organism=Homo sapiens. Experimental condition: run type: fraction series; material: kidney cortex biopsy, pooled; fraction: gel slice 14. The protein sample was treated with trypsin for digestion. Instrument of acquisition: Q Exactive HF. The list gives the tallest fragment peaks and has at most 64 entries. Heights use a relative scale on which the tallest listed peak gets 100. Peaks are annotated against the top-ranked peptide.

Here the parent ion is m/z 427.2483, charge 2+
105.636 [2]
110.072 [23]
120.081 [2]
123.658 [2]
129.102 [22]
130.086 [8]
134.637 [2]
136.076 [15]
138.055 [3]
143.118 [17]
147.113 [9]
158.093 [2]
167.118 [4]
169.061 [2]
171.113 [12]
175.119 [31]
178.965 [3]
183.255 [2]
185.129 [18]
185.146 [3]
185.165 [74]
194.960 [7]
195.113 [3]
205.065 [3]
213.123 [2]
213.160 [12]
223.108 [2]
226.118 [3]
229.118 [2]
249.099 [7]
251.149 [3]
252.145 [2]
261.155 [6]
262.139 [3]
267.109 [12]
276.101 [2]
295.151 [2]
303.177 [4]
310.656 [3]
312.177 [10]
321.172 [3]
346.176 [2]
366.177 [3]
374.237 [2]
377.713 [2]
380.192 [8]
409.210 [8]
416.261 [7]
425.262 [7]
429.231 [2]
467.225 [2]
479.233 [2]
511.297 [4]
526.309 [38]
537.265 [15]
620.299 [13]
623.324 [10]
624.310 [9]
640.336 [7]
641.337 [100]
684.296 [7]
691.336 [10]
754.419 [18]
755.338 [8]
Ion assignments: y1 175.12; y2 312.18; y3 425.26; y4 526.31; y5 641.34; y5++ 321.17; y6 754.42; y6++ 377.71; b2 213.16; b4 429.23; y1-NH3 158.09; y2-NH3 295.15; y5-H2O 623.32; y5-NH3 624.31; a2 185.17; int(ID) 229.12; int(LH) 251.15; int(DTLH) 467.23; imm(H) 110.07
Interpretation: VIDTLHR
Probability correct: 99%
Alternative assignments: none
Formula: C37H64N12O11; Monoisotopic mass: 852.4818 Da; Precursor error: +0.3 ppm; Intensity explained: 56%; Bonds covered: 6 of 6; Protein match: Damage-control phosphatase ARMT1 (ARMT1, Q9H993); Protein's organism: Homo sapiens; Observed mass: 852.482 Da